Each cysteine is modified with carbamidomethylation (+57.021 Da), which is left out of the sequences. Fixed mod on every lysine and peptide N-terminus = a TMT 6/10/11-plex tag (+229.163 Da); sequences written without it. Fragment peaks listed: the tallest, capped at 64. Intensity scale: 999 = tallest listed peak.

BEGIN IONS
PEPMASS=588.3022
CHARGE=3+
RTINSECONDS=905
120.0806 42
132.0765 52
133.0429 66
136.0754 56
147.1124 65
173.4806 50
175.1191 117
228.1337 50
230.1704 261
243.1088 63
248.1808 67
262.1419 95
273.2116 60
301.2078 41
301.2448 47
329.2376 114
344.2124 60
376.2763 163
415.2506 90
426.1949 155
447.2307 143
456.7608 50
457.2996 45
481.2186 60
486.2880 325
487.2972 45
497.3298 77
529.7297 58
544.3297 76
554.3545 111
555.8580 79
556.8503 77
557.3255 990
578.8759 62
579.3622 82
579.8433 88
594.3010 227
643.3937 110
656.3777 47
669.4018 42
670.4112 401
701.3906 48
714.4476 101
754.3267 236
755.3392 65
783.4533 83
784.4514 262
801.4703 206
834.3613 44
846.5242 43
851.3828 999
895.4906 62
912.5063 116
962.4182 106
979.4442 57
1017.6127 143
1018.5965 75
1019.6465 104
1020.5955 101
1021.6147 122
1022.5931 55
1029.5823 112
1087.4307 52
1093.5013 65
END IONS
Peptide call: NAAALNQPCFGQSR (secure)
Elemental formula: C71[13C]4H120N23[15N]O23S; Theoretical neutral mass: 1761.8783 Da; Precursor mass error: +3.6 ppm; Taxon: Chlamydomonas reinhardtii; Order taken from the database: G11-S13
Peak identities: [(175.1191, "y1"), (447.2307, "y4"), (594.3010, "y5"), (754.3267, "y6"), (851.3828, "y7"), (426.1949, "y7 2+"), (979.4442, "y8"), (344.2124, "b1"), (415.2506, "b2"), (486.2880, "b3"), (557.3255, "b4"), (670.4112, "b5"), (784.4514, "b6"), (912.5063, "b7"), (834.3613, "y7-NH3"), (962.4182, "y8-NH3"), (481.2186, "y8-H2O 2+"), (895.4906, "b7-NH3"), (228.1337, "int. LN"), (243.1088, "int. NQ"), (120.0806, "imm. F"), (133.0429, "imm. C(cam)"), (230.1704, "cleaved tag")]

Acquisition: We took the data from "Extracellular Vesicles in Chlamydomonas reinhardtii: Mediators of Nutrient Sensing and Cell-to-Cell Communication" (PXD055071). organism=Chlamydomonas reinhardtii. Sample details: material: extracellular vesicles from culture medium. The digest was prepared with trypsin. MS instrument: Orbitrap Fusion | fragmentation: HCD.